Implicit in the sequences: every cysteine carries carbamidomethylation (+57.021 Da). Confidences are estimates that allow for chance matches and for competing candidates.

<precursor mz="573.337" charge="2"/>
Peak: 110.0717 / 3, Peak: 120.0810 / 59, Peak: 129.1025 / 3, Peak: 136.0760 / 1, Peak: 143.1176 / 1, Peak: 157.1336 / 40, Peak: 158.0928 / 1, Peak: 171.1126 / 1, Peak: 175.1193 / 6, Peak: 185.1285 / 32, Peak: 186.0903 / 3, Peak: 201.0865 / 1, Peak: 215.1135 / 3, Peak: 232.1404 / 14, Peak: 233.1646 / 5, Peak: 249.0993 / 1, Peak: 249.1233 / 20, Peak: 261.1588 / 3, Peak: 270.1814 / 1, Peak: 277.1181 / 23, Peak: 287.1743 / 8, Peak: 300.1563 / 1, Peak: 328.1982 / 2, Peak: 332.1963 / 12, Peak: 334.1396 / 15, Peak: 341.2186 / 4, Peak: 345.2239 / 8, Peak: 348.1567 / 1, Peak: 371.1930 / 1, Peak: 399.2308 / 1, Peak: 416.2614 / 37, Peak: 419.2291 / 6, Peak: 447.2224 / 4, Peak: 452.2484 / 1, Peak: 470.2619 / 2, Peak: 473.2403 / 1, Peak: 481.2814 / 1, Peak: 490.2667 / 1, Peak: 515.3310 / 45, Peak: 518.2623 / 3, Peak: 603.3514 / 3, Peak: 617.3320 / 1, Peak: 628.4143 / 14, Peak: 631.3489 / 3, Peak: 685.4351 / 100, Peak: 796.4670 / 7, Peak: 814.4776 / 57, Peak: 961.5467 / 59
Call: ALFEGLVAIGR
Match confidence: very high, 99%
Lower-ranked matches: -
Modifications: none
Formula: C53H88N14O14
Calculated monoisotopic mass: 1144.6604 Da
Share of listed intensity explained: 94%
Protein match: Ankyrin repeat and death domain-containing protein 1A (ANKDD1A, Q495B1)
Position in protein: 480-490
Measured neutral mass: 1144.659 Da
Stretches of unproven order: A1-L2
Peak assignments: 120.0810 [imm. F], 143.1176 [internal-GL-CO], 157.1336 [a2], 158.0928 [y1-NH3], 171.1126 [internal-GL], 175.1193 [y1], 185.1285 [b2], 215.1135 [y2-NH3], 232.1404 [y2], 233.1646 [internal-LF-CO], 249.1233 [internal-FE-CO], 261.1588 [internal-LF], 270.1814 [internal-GLV], 277.1181 [internal-FE], 300.1563 [internal-EGL], 328.1982 [y3-NH3], 332.1963 [b3], 334.1396 [internal-FEG], 341.2186 [internal-GLVA], 345.2239 [y3], 399.2308 [y4-NH3], 416.2614 [y4], 447.2224 [internal-LFEG], 481.2814 [y9 2+], 490.2667 [a5], 515.3310 [y5], 518.2623 [b5], 603.3514 [a6], 628.4143 [y6], 631.3489 [b6], 685.4351 [y7], 796.4670 [y8-H2O], 814.4776 [y8], 961.5467 [y9]

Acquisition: Source organism: Homo sapiens. The protease here was trypsin. Ions fragmented via HCD.